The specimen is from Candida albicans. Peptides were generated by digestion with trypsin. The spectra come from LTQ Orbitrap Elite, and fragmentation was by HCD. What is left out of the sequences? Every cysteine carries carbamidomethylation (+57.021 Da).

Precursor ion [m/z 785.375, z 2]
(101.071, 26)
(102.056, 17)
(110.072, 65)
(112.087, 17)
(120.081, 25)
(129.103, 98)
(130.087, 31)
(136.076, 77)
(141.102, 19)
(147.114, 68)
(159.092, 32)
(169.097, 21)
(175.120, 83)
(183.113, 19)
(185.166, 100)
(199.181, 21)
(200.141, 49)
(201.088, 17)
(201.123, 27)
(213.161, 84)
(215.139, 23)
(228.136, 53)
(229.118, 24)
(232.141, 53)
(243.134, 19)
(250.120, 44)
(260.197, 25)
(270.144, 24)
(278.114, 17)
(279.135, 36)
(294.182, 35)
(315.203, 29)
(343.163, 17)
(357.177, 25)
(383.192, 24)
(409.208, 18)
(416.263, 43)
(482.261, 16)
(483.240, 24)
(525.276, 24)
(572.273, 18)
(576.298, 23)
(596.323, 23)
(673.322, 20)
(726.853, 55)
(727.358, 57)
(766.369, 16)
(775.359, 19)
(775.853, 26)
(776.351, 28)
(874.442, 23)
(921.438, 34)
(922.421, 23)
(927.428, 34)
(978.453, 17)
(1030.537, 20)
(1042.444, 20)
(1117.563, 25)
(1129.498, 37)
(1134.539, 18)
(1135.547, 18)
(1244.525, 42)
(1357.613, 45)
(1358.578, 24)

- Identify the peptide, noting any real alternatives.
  {"LVLDSDSEDLGGHGR": "fairly high"}

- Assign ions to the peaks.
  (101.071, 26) [?]
(102.056, 17) [immonium E]
(110.072, 65) [immonium H]
(112.087, 17) [immonium R-NH3]
(120.081, 25) [?]
(129.103, 98) [?]
(130.087, 31) [?]
(136.076, 77) [?]
(141.102, 19) [?]
(147.114, 68) [?]
(159.092, 32) [?]
(169.097, 21) [?]
(175.120, 83) [y1]
(183.113, 19) [?]
(185.166, 100) [a2]
(199.181, 21) [?]
(200.141, 49) [?]
(201.088, 17) [?]
(201.123, 27) [?]
(213.161, 84) [b2]
(215.139, 23) [?]
(228.136, 53) [int LGG]
(229.118, 24) [?]
(232.141, 53) [y2]
(243.134, 19) [?]
(250.120, 44) [?]
(260.197, 25) [?]
(270.144, 24) [?]
(278.114, 17) [?]
(279.135, 36) [?]
(294.182, 35) [?]
(315.203, 29) [?]
(343.163, 17) [int DLGG]
(357.177, 25) [?]
(383.192, 24) [?]
(409.208, 18) [?]
(416.263, 43) [?]
(482.261, 16) [?]
(483.240, 24) [y5]
(525.276, 24) [?]
(572.273, 18) [?]
(576.298, 23) [?]
(596.323, 23) [y6]
(673.322, 20) [?]
(726.853, 55) [?]
(727.358, 57) [?]
(766.369, 16) [?]
(775.359, 19) [?]
(775.853, 26) [?]
(776.351, 28) [?]
(874.442, 23) [?]
(921.438, 34) [?]
(922.421, 23) [?]
(927.428, 34) [y9]
(978.453, 17) [?]
(1030.537, 20) [?]
(1042.444, 20) [y10]
(1117.563, 25) [?]
(1129.498, 37) [y11]
(1134.539, 18) [?]
(1135.547, 18) [?]
(1244.525, 42) [y12]
(1357.613, 45) [y13]
(1358.578, 24) [?]

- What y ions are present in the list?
  y1, y2, y5, y6, y9, y10, y11, y12 and y13.